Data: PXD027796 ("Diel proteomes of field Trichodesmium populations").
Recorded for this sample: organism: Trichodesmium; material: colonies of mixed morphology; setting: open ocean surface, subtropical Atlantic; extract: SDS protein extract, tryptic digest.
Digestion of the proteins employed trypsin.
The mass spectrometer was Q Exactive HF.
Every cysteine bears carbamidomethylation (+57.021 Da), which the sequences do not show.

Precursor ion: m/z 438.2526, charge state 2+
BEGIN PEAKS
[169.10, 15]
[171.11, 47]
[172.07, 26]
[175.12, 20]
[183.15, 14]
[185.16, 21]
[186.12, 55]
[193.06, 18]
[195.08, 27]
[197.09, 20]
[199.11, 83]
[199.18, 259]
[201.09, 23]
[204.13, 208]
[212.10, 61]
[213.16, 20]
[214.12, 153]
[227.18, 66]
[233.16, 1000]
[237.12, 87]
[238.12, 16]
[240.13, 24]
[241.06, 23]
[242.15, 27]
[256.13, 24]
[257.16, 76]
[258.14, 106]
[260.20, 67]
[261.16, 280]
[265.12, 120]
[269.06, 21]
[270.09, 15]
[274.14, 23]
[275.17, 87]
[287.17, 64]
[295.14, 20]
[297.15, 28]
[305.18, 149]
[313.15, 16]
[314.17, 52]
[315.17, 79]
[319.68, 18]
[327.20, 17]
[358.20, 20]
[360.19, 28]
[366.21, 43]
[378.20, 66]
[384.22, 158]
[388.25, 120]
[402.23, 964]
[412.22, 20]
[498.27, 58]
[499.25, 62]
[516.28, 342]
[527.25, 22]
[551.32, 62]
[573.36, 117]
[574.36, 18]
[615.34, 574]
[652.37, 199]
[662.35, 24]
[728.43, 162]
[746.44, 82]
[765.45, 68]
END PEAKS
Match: FLVNPTGK
Posterior probability: 0.95
Could also be: FIVNPTGK 0.05
PTMs: none
Molecular formula: C41H66N10O11
Theoretical neutral mass: 874.4913 Da
Error: -0.7 ppm
Explained intensity: 67%
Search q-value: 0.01
Residues the ladder does not order: G7-K8
Assigned peaks under the best match: y2 = 204.13; y3 = 305.18; y4 = 402.23; y5 = 516.28; y6 = 615.34; y7 = 728.43; b2 = 261.16; y2-H2O = 186.12; y3-H2O = 287.17; y4-H2O = 384.22; y5-H2O = 498.27; y5-NH3 = 499.25; a2 = 233.16; int. PT-CO = 171.11; int. LV-CO = 185.16; int. PT = 199.11; int. NP = 212.10; int. LV = 213.16; int. VN = 214.12; int. PTG-H2O = 238.12; int. PTG = 256.13; int. NPT-H2O = 295.14; int. NPT = 313.15; int. LVN = 327.20; int. VNPT = 412.22